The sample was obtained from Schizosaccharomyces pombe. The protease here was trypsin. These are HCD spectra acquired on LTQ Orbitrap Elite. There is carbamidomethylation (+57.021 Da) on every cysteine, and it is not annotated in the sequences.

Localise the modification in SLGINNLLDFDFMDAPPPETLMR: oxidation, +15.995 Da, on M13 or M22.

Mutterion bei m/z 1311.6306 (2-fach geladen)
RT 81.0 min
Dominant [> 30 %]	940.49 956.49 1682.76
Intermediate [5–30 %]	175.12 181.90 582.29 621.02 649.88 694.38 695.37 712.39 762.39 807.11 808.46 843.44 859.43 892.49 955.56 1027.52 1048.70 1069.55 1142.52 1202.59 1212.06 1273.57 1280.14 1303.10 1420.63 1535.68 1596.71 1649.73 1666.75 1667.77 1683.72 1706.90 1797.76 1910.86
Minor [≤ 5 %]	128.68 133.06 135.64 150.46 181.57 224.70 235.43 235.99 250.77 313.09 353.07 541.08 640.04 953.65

y7 at 859.43, y8 at 956.49 and y9 at 1027.52 can be explained by M22 but not by M13. Site: M22. Peptide: SLGINNLLDFDFMDAPPPETLM(+15.99)R.

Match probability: 98%
Fragment assignments: [(175.12, "y1"), (762.39, "y6"), (859.43, "y7"), (956.49, "y8"), (1027.52, "y9"), (1273.57, "y11"), (1420.63, "y12"), (1535.68, "y13"), (1682.76, "y14"), (1797.76, "y15"), (1910.86, "y16"), (712.39, "b7"), (940.49, "b9"), (1202.59, "b11"), (1666.75, "b15"), (892.49, "y8-CH4SO"), (582.29, "b6-NH3"), (694.38, "b7-H2O"), (695.37, "b7-NH3"), (808.46, "b8-NH3"), (1069.55, "b10-H2O"), (1649.73, "b15-NH3"), (1303.10, "precursor-NH3²⁺"), (1667.77, "b15 iso1")]